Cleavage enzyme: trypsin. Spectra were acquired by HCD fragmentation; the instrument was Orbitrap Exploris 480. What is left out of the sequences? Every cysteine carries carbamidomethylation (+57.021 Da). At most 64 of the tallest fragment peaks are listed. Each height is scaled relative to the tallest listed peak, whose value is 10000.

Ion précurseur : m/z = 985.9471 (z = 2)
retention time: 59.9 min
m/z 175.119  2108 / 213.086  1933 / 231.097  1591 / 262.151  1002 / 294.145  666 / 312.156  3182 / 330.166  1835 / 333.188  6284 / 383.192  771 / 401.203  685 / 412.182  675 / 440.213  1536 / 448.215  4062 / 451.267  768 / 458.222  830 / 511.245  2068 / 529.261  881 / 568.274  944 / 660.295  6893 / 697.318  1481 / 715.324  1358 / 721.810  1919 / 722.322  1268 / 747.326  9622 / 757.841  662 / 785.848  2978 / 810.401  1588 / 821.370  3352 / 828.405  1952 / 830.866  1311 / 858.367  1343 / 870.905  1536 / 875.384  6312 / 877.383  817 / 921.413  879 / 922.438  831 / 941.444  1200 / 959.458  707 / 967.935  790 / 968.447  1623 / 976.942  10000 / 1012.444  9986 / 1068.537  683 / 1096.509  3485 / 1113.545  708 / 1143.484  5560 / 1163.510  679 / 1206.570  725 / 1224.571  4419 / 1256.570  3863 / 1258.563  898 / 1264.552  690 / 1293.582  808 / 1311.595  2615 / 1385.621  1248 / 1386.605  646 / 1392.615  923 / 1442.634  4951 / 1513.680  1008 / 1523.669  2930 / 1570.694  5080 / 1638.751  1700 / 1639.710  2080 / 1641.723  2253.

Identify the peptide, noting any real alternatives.
ETVAGAGELMHQSPDDASR
Probability: 99%

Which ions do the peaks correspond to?
175.12 (y1), 262.15 (y2), 333.19 (y3), 448.22 (y4), 660.30 (y6), 747.33 (y7), 875.38 (y8), 1012.44 (y9), 1143.48 (y10), 1256.57 (y11), 1385.62 (y12), 1442.63 (y13), 1513.68 (y14), 1570.69 (y15), 785.85 (y15^2), 1641.72 (y16), 821.37 (y16^2), 870.91 (y17^2), 231.10 (b2), 330.17 (b3), 401.20 (b4), 458.22 (b5), 529.26 (b6), 715.32 (b8), 828.41 (b9), 959.46 (b10), 1096.51 (b11), 1224.57 (b12), 1311.60 (b13), 1523.67 (b15), 858.37 (y8-NH3), 213.09 (b2-H2O), 312.16 (b3-H2O), 383.19 (b4-H2O), 440.21 (b5-H2O), 511.25 (b6-H2O), 568.27 (b7-H2O), 697.32 (b8-H2O), 810.40 (b9-H2O), 941.44 (b10-H2O), 1293.58 (b13-H2O), 976.94 (precursor-H2O^2)